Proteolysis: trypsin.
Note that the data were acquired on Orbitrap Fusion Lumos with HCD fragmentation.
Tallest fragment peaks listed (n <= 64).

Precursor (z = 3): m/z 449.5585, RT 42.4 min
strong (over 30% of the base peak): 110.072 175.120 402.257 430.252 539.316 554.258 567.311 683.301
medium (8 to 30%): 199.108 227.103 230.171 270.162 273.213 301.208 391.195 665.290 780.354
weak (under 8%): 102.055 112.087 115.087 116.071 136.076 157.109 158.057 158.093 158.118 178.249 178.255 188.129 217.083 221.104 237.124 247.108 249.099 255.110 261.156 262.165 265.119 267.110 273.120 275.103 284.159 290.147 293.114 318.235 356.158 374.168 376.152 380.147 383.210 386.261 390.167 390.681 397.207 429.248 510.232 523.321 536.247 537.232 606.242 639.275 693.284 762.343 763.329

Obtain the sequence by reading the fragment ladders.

Precursor neutral mass is 1345.654 Da (m/z 449.5585, charge state 3+).

For the y series, read from the C-terminus and start from water plus a proton (19.018):
y1 175.120: +156.102 = R
y2 290.147: +115.027 = D
y3 391.195: +101.048 = T
y4 554.258: +163.063 = Y
y5 683.301: +129.043 = E
y6 780.354: +97.053 = P
From the final y ion to the full peptide (MH+): 566.31 = an unread stretch

Stepping through the b ions from the N-terminus, beginning from a proton (1.007):
b1 301.208: +300.201 = A with the terminal +229.16
b2 430.252: +129.044 = E
b3 567.311: +137.059 = H

Peptide matched to the spectrum: (tmt)-AEHPEYTDR, computed mass 1345.647 Da.

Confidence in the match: very strong
Fragment matches: 430.252 [b2+] | 554.258 [y4+] | 110.072 [H immonium] | 683.301 [y5+] | 175.120 [y1+] | 402.257 [a2+] | 567.311 [b3+] | 539.316 [a3+] | 301.208 [b1+] | 780.354 [y6+] | 199.108 [int PE-CO] | 227.103 [int PE] | 230.171 [whole tag] | 665.290 [y5-H2O+] | 273.213 [a1+] | 391.195 [y3+] | 273.120 [y2-NH3+] | 374.168 [y3-NH3+] | 284.159 [b3++] | 265.119 [int YT] | 158.093 [y1-NH3+] | 136.076 [Y immonium] | 390.681 [y6++] | 397.207 [b5++] | 537.232 [y4-NH3+] | 290.147 [y2+] | 390.167 [int PEY] | 247.108 [int YT-H2O] | 217.083 [int TD] | 237.124 [int YT-CO] | 112.087 [R-NH3 immonium] | 293.114 [int EY] | 606.242 [int PEYTD] | 275.103 [int EY-H2O] | 763.329 [y6-NH3+] | 267.110 [int EH] | 536.247 [y4-H2O+] | 157.109 [y1-H2O+] | 102.055 [E immonium] | 249.099 [int EH-H2O] | 762.343 [y6-H2O+] | 380.147 [int YTD]